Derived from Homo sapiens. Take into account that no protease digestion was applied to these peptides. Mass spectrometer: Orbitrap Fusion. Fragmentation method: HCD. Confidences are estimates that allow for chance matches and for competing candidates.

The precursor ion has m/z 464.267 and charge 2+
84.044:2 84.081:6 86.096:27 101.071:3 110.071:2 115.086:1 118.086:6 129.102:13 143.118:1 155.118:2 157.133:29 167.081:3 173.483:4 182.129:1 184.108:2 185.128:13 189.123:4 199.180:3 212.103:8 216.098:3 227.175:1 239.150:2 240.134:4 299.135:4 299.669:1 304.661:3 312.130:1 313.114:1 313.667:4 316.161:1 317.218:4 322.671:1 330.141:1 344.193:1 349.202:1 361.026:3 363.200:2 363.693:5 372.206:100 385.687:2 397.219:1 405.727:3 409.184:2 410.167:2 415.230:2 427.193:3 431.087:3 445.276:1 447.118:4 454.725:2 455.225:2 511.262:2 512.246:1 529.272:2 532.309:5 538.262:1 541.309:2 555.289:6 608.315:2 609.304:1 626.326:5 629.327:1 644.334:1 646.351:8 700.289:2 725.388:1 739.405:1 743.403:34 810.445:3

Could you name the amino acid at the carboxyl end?
It is valine (V).

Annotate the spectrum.
118.086: y1
189.123: y2
317.218: y3
445.276: y4
532.309: y5
646.351: y6
743.403: y7
372.206: y7 2+
185.128: b2
739.405: b7
810.445: b8
405.727: b8 2+
629.327: y6-NH3
725.388: y7-H2O
363.200: y7-H2O 2+
363.693: y7-NH3 2+
157.133: a2
184.108: PN-CO internal
212.103: PN internal
216.098: SQ internal
299.135: PNS internal
312.130: NSQ-H2O internal
330.141: NSQ internal
344.193: SQK internal
415.230: SQKA internal
427.193: PNSQ internal
555.289: PNSQK internal
626.326: PNSQKA internal
84.044: Q-NH3 immonium
84.081: K-NH3 immonium
86.096: L/I immonium
101.071: Q immonium

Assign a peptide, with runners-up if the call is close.
1) ALPNSQKAV (99%)

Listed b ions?
b2, b7 and b8.

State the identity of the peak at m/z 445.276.
What appears at m/z 445.276 is y4, namely the last 4 residues (QKAV), charge 1+.

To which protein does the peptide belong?
Transcription initiation factor IIE subunit beta (GTF2E2, P29084), residues 174 to 182.